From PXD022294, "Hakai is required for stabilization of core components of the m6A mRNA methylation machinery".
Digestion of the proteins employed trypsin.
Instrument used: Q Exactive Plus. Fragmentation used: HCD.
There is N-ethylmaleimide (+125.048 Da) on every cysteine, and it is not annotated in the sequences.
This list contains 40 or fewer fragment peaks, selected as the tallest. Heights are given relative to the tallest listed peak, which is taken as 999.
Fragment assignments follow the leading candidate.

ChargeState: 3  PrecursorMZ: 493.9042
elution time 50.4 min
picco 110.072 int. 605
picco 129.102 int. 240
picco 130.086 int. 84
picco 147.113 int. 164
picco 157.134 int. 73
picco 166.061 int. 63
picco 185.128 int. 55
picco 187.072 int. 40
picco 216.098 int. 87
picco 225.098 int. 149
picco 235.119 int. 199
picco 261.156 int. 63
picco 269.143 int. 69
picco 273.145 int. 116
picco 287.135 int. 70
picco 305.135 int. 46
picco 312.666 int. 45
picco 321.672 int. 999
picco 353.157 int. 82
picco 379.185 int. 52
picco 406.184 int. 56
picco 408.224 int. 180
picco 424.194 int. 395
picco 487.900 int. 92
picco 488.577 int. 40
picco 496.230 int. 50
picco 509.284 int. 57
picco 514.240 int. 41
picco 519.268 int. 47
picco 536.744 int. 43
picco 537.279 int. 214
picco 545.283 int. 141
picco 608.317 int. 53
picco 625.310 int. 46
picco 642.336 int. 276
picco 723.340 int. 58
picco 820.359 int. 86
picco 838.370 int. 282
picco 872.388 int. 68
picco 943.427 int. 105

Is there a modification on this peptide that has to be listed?
No, none.

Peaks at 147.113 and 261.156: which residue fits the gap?
Gap of 114.043 observed, consistent with residue mass 114.043 for asparagine (N).

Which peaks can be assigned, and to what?
147.113: y(1)
261.156: y(2)
408.224: y(3)
545.283: y(4)
273.145: y(4)^2+
642.336: y(5)
321.672: y(5)^2+
379.185: y(6)^2+
872.388: y(7)
943.427: y(8)
225.098: b(2)
353.157: b(3)
424.194: b(4)
537.279: b(5)
269.143: b(5)^2+
608.317: b(6)
723.340: b(7)
838.370: b(8)
536.744: b(10)^2+
129.102: y(1)-18
130.086: y(1)-17
625.310: y(5)-17
406.184: b(4)-18
519.268: b(5)-18
820.359: b(8)-18
509.284: a(5)
487.900: precursor-18^3+
157.134: AL-28 internal
185.128: AL internal
187.072: AD internal
216.098: SQ internal
235.119: PH internal
287.135: SQA internal
496.230: PHFN internal
110.072: immonium H

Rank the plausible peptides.
HSQALADDPHFNK, almost certain, 99%

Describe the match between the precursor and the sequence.
Expected m/z 493.9040; deviation +0.4 ppm.